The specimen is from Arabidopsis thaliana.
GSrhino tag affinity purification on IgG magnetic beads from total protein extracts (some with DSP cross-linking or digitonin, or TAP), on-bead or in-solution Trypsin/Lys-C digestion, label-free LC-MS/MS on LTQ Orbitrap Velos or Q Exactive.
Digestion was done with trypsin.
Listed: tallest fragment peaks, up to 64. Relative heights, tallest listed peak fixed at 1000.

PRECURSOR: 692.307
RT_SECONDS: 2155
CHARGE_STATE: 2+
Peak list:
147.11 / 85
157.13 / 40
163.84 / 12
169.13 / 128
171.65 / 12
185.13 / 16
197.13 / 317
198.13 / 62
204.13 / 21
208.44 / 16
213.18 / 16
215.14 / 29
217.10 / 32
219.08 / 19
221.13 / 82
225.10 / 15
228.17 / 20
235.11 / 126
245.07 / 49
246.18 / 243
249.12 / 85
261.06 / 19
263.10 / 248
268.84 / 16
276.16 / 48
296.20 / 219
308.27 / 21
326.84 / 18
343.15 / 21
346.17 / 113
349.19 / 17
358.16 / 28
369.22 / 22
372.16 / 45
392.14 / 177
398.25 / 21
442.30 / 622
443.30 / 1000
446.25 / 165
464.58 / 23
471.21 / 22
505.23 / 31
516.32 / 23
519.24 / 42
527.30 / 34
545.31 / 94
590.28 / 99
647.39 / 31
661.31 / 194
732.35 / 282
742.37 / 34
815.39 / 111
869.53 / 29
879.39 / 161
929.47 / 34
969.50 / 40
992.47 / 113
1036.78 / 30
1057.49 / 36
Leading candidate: FDELM[Oxidation]AAANEEK
Confidence in the match: almost certain, 99%
Modified residues: oxidation on M5; Chemical formula: C58H90N14O23S; Theoretical neutral mass: 1382.6024 Da; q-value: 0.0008; Observed mass: 1382.599 Da; Residues the ladder does not order: F1-D2, N9-E10
Matched peaks: y1+ = 147.11, y2+ = 276.16, y4+ = 519.24, y5+ = 590.28, y6+ = 661.31, y7+ = 732.35, y8+ = 879.39, y9+ = 992.47, b2+ = 263.10, b3+ = 392.14, b4+ = 505.23, y7-NH3++ = 358.16, y8-CH4SO+ = 815.39, a2+ = 235.11